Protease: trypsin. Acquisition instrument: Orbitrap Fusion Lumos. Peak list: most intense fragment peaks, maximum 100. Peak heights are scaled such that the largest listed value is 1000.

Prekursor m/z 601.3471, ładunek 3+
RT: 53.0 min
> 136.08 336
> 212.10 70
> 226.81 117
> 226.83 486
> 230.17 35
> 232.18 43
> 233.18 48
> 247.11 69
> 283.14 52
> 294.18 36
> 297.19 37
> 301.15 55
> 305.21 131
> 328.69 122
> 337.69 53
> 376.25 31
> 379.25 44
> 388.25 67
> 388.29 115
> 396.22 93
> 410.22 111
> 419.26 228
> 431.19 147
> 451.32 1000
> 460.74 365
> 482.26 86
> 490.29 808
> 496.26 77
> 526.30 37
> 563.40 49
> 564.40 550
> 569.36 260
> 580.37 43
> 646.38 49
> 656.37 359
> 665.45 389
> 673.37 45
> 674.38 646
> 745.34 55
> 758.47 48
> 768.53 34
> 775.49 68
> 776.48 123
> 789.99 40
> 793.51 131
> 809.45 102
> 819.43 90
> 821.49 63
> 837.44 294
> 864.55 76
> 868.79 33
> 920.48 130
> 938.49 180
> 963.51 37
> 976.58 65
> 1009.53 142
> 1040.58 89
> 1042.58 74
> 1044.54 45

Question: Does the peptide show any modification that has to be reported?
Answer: Yes, this peptide carries a TMTpro tag on the N-terminus and a TMTpro tag on K11.

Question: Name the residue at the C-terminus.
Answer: It is lysine (K).

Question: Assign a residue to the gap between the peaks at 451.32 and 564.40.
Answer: Measured gap 113.08 versus residue mass 113.08: a match to leucine or isoleucine (L/I).

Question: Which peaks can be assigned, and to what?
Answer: y1 (451.32), y2 (564.40), y3 (665.45), y4 (793.51), y5 (864.55), b1 (419.26), b2 (490.29), b4 (674.38), b5 (837.44), b6 (938.49), b7 (1009.53), y4-H2O (775.49), y4-NH3 (776.48), y4-H2O^2 (388.25), b4-H2O (656.37), b5-H2O (819.43), b6-H2O (920.48), a4 (646.38), a5 (809.45), int(TAQ-H2O) (283.14), int(TAQ) (301.15), Imm-Y (136.08), tag ion (305.21)

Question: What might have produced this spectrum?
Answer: [TMTpro]-NAPSYTAQTLK[TMTpro]
Reliability: 0.99

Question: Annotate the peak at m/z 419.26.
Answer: m/z 419.26 is b1: the first residue (N), charge 1+.

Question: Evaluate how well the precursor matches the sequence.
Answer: Since the calculated m/z is 601.3483, the error works out to -2.0 ppm.

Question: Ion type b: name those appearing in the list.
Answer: b1, b2, b4, b5, b6 and b7.

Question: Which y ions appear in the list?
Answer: y1, y2, y3, y4 and y5.